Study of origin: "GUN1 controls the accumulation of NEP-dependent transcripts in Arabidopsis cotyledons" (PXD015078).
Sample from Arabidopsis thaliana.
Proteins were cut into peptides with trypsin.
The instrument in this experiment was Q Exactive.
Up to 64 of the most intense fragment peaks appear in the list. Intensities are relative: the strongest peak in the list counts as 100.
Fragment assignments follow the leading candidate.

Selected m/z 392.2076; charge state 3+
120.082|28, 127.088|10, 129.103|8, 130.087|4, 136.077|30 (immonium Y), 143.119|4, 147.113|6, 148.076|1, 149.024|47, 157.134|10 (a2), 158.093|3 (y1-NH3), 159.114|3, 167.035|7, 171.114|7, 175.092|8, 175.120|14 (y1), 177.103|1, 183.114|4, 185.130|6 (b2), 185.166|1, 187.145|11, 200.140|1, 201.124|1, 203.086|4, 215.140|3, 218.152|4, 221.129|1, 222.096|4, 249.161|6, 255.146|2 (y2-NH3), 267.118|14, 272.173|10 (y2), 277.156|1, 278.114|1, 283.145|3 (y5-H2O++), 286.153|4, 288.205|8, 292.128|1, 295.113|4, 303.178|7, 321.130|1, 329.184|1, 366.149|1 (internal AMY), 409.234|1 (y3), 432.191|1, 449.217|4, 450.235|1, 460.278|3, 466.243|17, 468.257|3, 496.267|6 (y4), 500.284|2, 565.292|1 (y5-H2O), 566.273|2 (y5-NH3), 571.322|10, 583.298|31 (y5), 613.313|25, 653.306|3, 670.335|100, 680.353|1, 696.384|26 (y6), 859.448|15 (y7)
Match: IAMYLSSHPR
How sure: 0.99
Modifications: none
Chemical formula: C52H83N15O14S
Calculated monoisotopic mass: 1173.5965 Da
Intensity explained: 29%
Neutral mass: 1173.601 Da